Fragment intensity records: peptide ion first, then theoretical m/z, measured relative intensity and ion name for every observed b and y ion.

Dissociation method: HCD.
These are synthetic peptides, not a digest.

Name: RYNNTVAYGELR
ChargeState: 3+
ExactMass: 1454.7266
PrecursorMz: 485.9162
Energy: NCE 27
mass: [175.119, 237.637, 274.632, 288.203, 319.169, 320.172, 325.156, 354.687, 374.690, 410.209, 417.246, 434.215, 474.267, 520.251, 548.258, 637.330, 649.305, 650.320, 708.367, 748.374, 807.436, 819.411]
intensity: [3, 1, 2, 10, 6, 3, 15, 2, 3, 1, 3, 7, 34, 1, 19, 38, 43, 12, 100, 16, 13, 14]
ion: ["y1", "y4++", "b4++", "y2", "y5++", "b2", "b5++", "y6++", "b6++", "b7++", "y3", "b3", "y4", "b9++", "b4", "y5", "b5", "y11++", "y6", "b6", "y7", "b7"]

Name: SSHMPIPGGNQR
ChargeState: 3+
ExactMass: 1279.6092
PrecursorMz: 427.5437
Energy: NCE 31
mass: [175.071, 175.119, 222.089, 270.615, 312.130, 314.662, 443.171, 474.242, 531.263, 540.224, 628.316, 653.308]
intensity: [2, 10, 2, 4, 55, 49, 38, 15, 86, 25, 100, 7]
ion: ["b2", "y1", "b4++", "b5++", "b3", "y6++", "b4", "y4", "y5", "b5", "y6", "b6"]

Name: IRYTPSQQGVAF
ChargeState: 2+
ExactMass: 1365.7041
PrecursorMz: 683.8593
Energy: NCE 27
mass: [166.086, 237.123, 270.192, 336.192, 359.698, 393.213, 423.727, 433.256, 487.756, 516.267, 521.272, 534.303, 565.801, 601.320, 631.356, 649.330, 718.388, 833.415, 846.447, 974.505, 1031.527, 1130.595, 1201.632]
intensity: [38, 57, 6, 2, 1, 3, 7, 2, 21, 100, 4, 49, 23, 43, 1, 1, 12, 12, 35, 29, 78, 62, 11]
ion: ["y1", "y2", "b2", "y3", "b6++", "y4", "b7++", "b3", "b8++", "b9++", "y5", "b4", "b10++", "b11++", "b5", "y6", "b6", "y8", "b7", "b8", "b9", "b10", "b11"]

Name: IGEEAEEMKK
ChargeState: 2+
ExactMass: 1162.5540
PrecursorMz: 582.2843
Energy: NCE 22
mass: [147.113, 171.113, 275.208, 300.155, 406.248, 429.198, 497.232, 500.235, 525.742, 535.291, 629.278, 664.333, 735.371, 758.320, 864.413, 889.361, 993.456, 1017.456, 1050.477]
intensity: [27, 16, 7, 18, 11, 20, 65, 11, 100, 12, 8, 16, 43, 10, 36, 12, 16, 16, 44]
ion: ["y1", "b2", "y2", "b3", "y3", "b4", "y8++", "b5", "y9++", "y4", "b6", "y5", "y6", "b7", "y7", "b8", "y8", "b9", "y9"]

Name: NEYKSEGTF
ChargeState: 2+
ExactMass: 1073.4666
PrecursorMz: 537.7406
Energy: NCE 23
mass: [166.086, 244.093, 267.134, 324.155, 404.677, 407.156, 416.198, 453.198, 455.201, 480.719, 535.251, 540.230, 622.283, 668.325, 751.326, 808.347, 831.388, 909.395, 960.431]
intensity: [58, 60, 11, 4, 1, 13, 1, 1, 10, 3, 1, 4, 1, 27, 5, 8, 100, 25, 5]
ion: ["y1", "b2", "y2", "y3", "b7++", "b3", "y7++", "y4", "b8++", "y8++", "b4", "y5", "b5", "y6", "b6", "b7", "y7", "b8", "y8"]

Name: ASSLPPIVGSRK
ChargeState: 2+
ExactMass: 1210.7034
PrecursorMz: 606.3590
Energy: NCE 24
mass: [147.113, 159.076, 246.108, 359.193, 378.740, 390.246, 427.266, 447.267, 456.245, 483.808, 527.324, 546.336, 570.840, 659.420, 666.382, 756.473, 765.451, 853.525, 966.609, 1053.641]
intensity: [1, 2, 8, 10, 1, 1, 100, 5, 3, 5, 7, 3, 3, 1, 1, 14, 2, 87, 1, 2]
ion: ["y1", "b2", "b3", "b4", "y7++", "y3", "y8++", "y4", "b5", "y9++", "y10++", "y5", "y11++", "y6", "b7", "y7", "b8", "y8", "y9", "y10"]